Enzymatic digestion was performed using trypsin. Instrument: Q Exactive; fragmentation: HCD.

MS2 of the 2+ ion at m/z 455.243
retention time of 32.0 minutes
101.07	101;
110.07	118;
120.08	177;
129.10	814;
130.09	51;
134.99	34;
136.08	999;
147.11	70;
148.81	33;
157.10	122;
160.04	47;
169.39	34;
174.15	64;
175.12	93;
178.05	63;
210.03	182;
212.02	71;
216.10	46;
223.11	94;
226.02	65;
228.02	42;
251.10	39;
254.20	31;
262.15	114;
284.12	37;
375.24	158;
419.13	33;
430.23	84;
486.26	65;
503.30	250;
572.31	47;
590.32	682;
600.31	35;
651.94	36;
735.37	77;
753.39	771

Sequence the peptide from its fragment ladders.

Precursor at m/z 455.243 and 2+, hence neutral mass 908.471 Da.

Take water plus a proton (19.018) as the start and read the y series from the C-terminus:
y1 175.12: +156.10 = R
y2 262.15: +87.03 = S
y3 375.24: +113.09 = L/I
y4 503.30: +128.06 = Q
y5 590.32: +87.02 = S
y6 753.39: +163.07 = Y
From the last y ion to the whole peptide (MH+): 156.09 = maybe R, or G + V; order not shown

b series (read from the N-terminus; start 1.007, a proton):
b 157.10: +156.09 = maybe R, or G + V; order not shown
b 735.37: +578.27 = unidentified residues
From the final b ion to the whole peptide (MH+ minus water): 156.10 = R

These singly charged ions give only part of the sequence: <gap 156.09>YSQLSR. L = Leu or Ile.

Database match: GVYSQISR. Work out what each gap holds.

156.09 = GV (calculated 156.090)
Peptide mass: 908.472 Da (calculated).

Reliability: 99%
Identified fragments:
175.12  y1
262.15  y2
375.24  y3
503.30  y4
590.32  y5
753.39  y6
157.10  b2
735.37  b7
486.26  y4-NH3
572.31  y5-H2O
129.10  a2
216.10  int. SQ
223.11  int. YS-CO
251.10  int. YS
101.07  imm. Q
136.08  imm. Y